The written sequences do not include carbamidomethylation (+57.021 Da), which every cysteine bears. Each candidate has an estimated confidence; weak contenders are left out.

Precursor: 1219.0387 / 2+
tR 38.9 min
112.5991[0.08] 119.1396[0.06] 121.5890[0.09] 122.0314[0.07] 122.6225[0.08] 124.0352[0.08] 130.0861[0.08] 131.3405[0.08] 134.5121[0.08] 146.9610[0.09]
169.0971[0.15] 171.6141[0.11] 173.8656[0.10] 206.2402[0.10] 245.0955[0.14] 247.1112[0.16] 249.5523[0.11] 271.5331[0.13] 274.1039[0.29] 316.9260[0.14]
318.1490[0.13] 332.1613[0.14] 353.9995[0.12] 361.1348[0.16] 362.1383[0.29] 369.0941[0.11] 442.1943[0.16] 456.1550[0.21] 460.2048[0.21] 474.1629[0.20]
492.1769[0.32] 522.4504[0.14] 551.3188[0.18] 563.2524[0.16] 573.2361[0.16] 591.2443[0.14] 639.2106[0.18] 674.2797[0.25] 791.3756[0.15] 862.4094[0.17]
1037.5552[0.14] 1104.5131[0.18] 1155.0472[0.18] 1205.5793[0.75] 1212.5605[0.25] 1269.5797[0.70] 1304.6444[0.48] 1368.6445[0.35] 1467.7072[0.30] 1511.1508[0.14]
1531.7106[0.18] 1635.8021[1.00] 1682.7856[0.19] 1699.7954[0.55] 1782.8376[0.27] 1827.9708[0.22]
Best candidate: MSSADVM[Oxidation]PAYVGGNETMEQYLK
Confidence in the match: strong
PTMs: oxidation on M7 | Elemental formula: C103H161N25O37S3 | Precursor mass error: -0.8 ppm | Share of listed intensity explained: 41% | Bond coverage: 8 of 21 | Protein match: Cytochrome C biogenesis protein (CTM50_07110, A0A2D3NDR3) | Residues: 177-198 | Protein's organism: Prevotella intermedia | Measured neutral mass: 2436.063 Da | Residues whose order the peaks leave open: M1-D5, P8-A9, G13-E18, Q19-K22
Ions assigned:
y1-NH3 130.0861
internal-SAD 274.1039
internal-PAY 332.1613
internal-SSAD 361.1348
internal-DVM[Oxidation] 362.1383
b5-H2O 474.1629
b5 492.1769
y4 551.3188
a6 563.2524
b6-H2O 573.2361
b6 591.2443
b7-CH4SO 674.2797
y10 1212.5605
y11 1269.5797
y12 1368.6445
y13 1531.7106
y15-NH3 1682.7856
y15 1699.7954
y16-CH4SO 1782.8376

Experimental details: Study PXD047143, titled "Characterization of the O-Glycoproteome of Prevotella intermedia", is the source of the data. Sampled organism(s): Prevotella intermedia ATCC 25611 = DSM 20706. Sample conditions: strain: ATCC 25611. Digest: trypsin. The peptides were measured on Orbitrap Fusion Lumos.